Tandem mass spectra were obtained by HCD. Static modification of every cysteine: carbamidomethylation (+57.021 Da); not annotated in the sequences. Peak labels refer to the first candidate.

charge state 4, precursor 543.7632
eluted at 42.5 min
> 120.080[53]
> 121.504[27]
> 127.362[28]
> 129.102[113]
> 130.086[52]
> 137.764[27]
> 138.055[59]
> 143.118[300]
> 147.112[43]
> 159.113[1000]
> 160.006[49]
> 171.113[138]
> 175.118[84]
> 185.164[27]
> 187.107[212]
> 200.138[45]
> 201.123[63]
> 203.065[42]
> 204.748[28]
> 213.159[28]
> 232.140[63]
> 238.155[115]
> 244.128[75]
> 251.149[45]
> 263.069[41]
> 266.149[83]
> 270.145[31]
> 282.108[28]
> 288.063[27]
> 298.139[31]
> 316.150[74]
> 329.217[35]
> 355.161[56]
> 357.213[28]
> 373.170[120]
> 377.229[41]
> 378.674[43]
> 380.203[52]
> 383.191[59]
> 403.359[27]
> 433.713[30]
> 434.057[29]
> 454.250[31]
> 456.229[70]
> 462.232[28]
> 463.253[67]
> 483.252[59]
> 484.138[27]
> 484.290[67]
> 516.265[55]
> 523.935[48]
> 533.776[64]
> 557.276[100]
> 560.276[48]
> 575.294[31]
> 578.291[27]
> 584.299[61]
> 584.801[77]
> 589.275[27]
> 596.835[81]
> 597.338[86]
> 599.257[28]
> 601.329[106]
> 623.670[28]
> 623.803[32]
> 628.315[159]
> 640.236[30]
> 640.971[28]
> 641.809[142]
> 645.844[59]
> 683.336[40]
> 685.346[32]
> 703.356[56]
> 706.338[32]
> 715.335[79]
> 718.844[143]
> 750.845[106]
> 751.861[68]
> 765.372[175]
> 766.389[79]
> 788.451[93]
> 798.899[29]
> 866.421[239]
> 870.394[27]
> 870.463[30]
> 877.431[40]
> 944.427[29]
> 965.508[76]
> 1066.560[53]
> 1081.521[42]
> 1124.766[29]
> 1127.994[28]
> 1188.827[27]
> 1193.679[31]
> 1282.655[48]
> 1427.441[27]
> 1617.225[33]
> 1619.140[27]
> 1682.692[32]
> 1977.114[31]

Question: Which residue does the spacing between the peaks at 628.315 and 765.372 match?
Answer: The distance between the peaks is 137.057, which fits the residue mass of histidine (H), 137.059.

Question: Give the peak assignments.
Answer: 175.118 is y1, 232.140 is y2, 456.229 is y4, 557.276 is y5, 628.315 is y6, 765.372 is y7, 383.191 is y7 2+, 866.421 is y8, 433.713 is y8 2+, 483.252 is y9 2+, 533.776 is y10 2+, 584.299 is y11 2+, 641.809 is y12 2+, 715.335 is y13 2+, 750.845 is y14 2+, 187.107 is b2, 244.128 is b3, 357.213 is b4, 575.294 is y11-H2O 2+, 718.844 is y14-CH4SO 2+, 159.113 is a2, 329.217 is a4, 143.118 is internal-GL-CO, 171.113 is internal-GL, 201.123 is internal-LS, 203.065 is internal-SD, 263.069 is internal-M[+15.9949]D, 298.139 is internal-LSD-H2O, 316.150 is internal-LSD, 373.170 is internal-GLSD, 584.801 is y11 2+ 13C

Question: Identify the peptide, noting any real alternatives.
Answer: SVGLSDIAM[+15.9949]DTTVTHATSHGR
Conf.: 99%